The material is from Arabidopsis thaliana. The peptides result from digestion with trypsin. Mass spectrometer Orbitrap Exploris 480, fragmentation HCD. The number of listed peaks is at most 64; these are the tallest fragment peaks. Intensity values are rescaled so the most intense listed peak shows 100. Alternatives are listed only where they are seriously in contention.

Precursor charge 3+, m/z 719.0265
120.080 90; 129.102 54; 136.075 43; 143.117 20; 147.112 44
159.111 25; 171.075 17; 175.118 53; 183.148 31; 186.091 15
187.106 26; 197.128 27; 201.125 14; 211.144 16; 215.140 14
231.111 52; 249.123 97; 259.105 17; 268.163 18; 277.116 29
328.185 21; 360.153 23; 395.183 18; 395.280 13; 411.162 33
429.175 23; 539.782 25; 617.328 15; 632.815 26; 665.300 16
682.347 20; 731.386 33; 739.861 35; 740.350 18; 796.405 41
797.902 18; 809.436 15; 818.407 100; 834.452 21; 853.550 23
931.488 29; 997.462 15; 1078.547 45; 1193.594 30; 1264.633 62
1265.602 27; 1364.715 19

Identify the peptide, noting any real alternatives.
1. EFTSVIDVADFLSNGQEKR (99%)

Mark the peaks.
175.118 -> y1+ +R, 617.328 -> y5+, 731.386 -> y6+ +N, 818.407 -> y7+ +S, 931.488 -> y8+ +L, 1078.547 -> y9+ +F, 539.782 -> y9++, 1193.594 -> y10+ +D, 1264.633 -> y11+ +A, 632.815 -> y11++, 682.347 -> y12++ +V, 739.861 -> y13++ +D, 796.405 -> y14++ +I, 277.116 -> b2+ +EF, 259.105 -> b2-H2O+, 360.153 -> b3-H2O+, 249.123 -> a2+, 159.111 -> int. SV-CO, 187.106 -> int. SV, 328.185 -> int. VID, 120.080 -> imm. F

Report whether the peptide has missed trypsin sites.
1 skipped, after K18.

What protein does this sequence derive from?
Thylakoid lumenal 15.0 kDa protein 2, chloroplastic (At5g52970, Q9LVV5), residues 88 to 106 (not unique: other genes encoding it, 4).